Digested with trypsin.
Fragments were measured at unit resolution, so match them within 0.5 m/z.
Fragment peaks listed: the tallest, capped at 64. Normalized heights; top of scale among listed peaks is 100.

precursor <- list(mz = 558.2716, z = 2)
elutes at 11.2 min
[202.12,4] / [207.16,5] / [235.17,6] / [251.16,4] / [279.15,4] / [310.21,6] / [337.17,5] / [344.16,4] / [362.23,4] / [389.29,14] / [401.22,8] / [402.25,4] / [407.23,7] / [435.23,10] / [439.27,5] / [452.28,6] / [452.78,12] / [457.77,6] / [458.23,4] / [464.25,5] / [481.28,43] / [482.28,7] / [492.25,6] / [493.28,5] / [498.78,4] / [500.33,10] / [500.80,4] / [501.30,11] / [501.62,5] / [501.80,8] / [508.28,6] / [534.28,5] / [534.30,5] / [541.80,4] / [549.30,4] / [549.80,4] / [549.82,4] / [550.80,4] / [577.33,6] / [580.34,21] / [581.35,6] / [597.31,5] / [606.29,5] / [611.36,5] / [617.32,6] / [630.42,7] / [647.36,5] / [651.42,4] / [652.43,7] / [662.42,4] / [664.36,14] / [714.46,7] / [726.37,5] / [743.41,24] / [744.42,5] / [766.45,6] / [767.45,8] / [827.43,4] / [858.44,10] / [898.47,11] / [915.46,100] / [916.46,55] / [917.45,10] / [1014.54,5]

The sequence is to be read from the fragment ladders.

The precursor appears at m/z 558.2716 with charge 2+; its neutral mass is 1114.529 Da.

y ions, from the C-terminus, starting at water plus a proton (19.018):
y2 310.21: +291.19 = tentatively C(+57.02) + M, or K/Q + Y, order unknown
y4 481.28: +171.07 = tentatively G + N, order unknown
y5 580.34: +99.06 = V
y6 743.41: +163.07 = Y
y7 858.44: +115.03 = D
y8 915.46: +57.02 = G
y9 1014.54: +99.08 = V
Gap from the last y ion to MH+: 101.00 = T

From these steps alone: TVGDYV(171.07 Da)(291.19 Da).

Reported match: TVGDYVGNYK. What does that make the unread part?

GN weighs 171.064, for the gap of 171.07.
YK weighs 291.158, for the gap of 291.19.
Calculated mass 1114.529 Da; observed 1114.529 Da.

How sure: 99%
Marked peaks: y2 310.21; y4 481.28; y5 580.34; y6 743.41; y7 858.44; y8 915.46; y8++ 458.23; y9 1014.54; y3-NH3 407.23; y4-NH3 464.25; y6-NH3 726.37; y8-NH3 898.47; b6-H2O 617.32; a7 664.36; y4 M+1 482.28; y5 M+1 581.35; y6 M+1 744.42; y8 M+1 916.46